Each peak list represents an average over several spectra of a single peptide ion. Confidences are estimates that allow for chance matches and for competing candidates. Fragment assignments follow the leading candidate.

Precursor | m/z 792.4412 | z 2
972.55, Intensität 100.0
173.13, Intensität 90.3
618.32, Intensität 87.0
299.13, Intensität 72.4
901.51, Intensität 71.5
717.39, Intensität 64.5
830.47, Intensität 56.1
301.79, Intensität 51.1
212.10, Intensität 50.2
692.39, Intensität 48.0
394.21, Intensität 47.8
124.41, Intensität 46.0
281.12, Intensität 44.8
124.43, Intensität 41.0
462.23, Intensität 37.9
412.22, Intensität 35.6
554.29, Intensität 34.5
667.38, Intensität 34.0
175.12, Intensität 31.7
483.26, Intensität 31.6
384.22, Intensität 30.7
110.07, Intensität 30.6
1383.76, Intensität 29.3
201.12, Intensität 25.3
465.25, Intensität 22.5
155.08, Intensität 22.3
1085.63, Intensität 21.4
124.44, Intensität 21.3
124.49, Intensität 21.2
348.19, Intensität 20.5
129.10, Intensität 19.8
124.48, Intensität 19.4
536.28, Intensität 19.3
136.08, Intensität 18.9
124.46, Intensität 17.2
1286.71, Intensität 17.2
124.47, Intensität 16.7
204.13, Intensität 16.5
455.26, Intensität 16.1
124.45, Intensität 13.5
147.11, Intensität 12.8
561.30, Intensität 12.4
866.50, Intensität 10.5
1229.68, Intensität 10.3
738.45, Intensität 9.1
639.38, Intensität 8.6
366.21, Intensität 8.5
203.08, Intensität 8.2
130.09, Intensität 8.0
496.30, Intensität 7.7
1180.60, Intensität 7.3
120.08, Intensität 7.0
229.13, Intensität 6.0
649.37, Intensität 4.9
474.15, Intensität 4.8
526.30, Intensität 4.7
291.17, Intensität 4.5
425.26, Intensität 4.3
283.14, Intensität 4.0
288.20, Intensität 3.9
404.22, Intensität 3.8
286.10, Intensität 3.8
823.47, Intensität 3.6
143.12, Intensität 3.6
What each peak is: 147.11 is y1; 204.13 is y2; 291.17 is y3; 348.19 is y4; 462.23 is y5; 561.30 is y6; 618.32 is y7; 717.39 is y8; 830.47 is y9; 901.51 is y10; 972.55 is y11; 1085.63 is y12; 1229.68 is y14; 1286.71 is y15; 1383.76 is y16; 692.39 is y16^2+; 201.12 is b2; 412.22 is b5; 129.10 is y1-H2O; 130.09 is y1-NH3; 394.21 is b5-H2O; 173.13 is a2; 384.22 is a5; 155.08 is int PG; 212.10 is int PGG; 299.13 is int PGGS; 483.26 is int PGGSIA
Candidate peptides: {"TVPGGSIAALVGVNGSGK": 0.99}
Modifications: none; Theoretical neutral mass: 1582.8679 Da

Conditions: The sample was taken from Escherichia coli. How were the ions fragmented? By HCD.